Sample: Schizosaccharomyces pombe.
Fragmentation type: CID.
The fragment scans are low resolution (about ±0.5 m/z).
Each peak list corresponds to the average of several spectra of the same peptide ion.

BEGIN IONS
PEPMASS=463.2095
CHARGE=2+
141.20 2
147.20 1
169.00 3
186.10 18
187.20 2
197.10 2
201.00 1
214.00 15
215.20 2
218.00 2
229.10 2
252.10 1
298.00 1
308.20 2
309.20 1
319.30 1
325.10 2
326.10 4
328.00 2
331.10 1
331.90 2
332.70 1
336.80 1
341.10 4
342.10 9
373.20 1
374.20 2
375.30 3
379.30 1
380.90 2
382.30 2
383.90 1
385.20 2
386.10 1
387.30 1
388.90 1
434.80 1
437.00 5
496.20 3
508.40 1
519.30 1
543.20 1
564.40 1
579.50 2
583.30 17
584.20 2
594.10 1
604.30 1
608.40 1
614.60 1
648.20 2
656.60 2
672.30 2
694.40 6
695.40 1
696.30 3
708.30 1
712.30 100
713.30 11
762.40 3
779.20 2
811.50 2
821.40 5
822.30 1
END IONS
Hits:
  NVESMM[+15.9949]AK | possible
  NVESM[+15.9949]MAK | possible
From protein: Phosphoglycerate kinase (pgk1, O60101)
Residues: 262-269
Taxon: Schizosaccharomyces pombe
Identified fragments (best match):
| m/z | ion |
|---|---|
| 712.30 | y6 |
| 186.10 | a2 |
| 583.30 | y5 |
| 214.00 | b2 |
| 713.30 | y6 isotope |
| 694.40 | y6-H2O |
| 326.10 | b3-NH3 |
| 496.20 | y4 |
| 762.40 | b7-NH3 |
| 811.50 | y7 |
| 584.20 | y5 isotope |
| 695.40 | y6-H2O isotope |